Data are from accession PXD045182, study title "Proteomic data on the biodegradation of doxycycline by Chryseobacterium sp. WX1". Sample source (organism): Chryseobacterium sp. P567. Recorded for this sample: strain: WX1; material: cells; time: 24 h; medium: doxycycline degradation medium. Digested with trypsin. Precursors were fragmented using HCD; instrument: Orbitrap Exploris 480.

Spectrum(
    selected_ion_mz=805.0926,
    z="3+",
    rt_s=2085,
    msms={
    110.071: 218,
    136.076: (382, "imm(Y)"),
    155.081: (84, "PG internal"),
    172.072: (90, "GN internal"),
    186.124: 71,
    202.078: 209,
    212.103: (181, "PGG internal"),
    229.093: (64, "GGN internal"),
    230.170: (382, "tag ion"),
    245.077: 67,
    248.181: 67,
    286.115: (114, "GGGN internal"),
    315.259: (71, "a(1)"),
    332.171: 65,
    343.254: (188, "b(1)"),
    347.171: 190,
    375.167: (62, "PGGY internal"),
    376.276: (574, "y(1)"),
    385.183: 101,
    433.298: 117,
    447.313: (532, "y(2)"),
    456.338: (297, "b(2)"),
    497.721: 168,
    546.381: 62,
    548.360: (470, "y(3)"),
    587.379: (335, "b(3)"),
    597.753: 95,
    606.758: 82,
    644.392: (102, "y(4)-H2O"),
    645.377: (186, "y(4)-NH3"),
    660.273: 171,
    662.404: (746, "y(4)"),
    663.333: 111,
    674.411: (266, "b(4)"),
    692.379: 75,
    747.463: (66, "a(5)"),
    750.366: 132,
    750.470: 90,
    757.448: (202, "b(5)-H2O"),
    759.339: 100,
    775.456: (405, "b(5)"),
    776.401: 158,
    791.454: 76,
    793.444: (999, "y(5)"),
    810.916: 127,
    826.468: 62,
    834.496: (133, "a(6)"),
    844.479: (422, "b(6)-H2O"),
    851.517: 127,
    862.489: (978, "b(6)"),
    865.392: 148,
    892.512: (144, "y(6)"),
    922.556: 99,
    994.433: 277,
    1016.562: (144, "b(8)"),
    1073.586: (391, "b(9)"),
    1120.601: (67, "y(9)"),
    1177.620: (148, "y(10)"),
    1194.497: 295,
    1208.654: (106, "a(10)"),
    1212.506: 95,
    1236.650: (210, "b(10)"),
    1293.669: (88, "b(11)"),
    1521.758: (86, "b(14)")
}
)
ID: [TMT6plex]-LLMSTSPGGYGGGNVMNTAK[TMT6plex] (99%)
Formula: C98[13C]8H175N25[15N]2O32S2
Monoisotopic mass: 2412.2547 Da
Precursor mass error: +0.5 ppm
Matched intensity: 73%
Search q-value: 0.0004
Residues the ladder does not order: P7-G8, G12-N14